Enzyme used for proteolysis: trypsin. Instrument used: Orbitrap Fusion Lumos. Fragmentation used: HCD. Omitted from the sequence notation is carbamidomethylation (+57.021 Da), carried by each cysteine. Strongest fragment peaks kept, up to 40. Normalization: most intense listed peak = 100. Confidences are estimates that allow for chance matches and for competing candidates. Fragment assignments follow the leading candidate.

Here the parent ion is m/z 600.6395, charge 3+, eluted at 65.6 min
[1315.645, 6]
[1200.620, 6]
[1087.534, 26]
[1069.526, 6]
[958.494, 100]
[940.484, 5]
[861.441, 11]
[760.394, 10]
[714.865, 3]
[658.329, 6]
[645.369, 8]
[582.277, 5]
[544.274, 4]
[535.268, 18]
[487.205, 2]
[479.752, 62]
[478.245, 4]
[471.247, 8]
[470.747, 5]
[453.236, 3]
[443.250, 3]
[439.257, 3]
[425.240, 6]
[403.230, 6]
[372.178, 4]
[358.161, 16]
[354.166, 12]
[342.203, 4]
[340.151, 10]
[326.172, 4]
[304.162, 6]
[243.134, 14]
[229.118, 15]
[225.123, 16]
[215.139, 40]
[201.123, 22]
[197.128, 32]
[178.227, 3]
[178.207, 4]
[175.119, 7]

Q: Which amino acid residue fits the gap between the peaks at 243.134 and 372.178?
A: A difference of 129.044 is observed; it matches glutamate (E), residue mass 129.043.

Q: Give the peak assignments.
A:
m/z 175.119: y_1
m/z 201.123: ID-CO internal
m/z 215.139: a_2
m/z 225.123: b_2-H2O
m/z 229.118: ID internal
m/z 243.134: b_2
m/z 304.162: y_2
m/z 340.151: EID-H2O internal
m/z 342.203: IDI internal
m/z 354.166: b_3-H2O
m/z 358.161: EID internal
m/z 372.178: b_3
m/z 403.230: y_3
m/z 470.747: y_7-H2O^2+
m/z 471.247: IEID internal
m/z 479.752: y_7^2+
m/z 535.268: y_8-H2O^2+
m/z 544.274: y_8^2+
m/z 582.277: b_5-H2O
m/z 645.369: y_4
m/z 658.329: y_10^2+
m/z 714.865: y_11^2+
m/z 760.394: y_5
m/z 861.441: y_6
m/z 940.484: y_7-H2O
m/z 958.494: y_7
m/z 1069.526: y_8-H2O
m/z 1087.534: y_8
m/z 1200.620: y_9
m/z 1315.645: y_10

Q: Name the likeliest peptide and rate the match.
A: EIEIDIEPTDK(+114.04)VER
Probability: 0.99

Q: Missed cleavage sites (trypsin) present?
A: The peptide contains none.

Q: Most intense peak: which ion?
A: Peak m/z 958.494 -> y_7: the last 7 residues (PTDKVER), charge 1+.

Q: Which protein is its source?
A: Ubiquitin-like protein NEDD8 (NEDD8, Q15843), residues 12 to 25.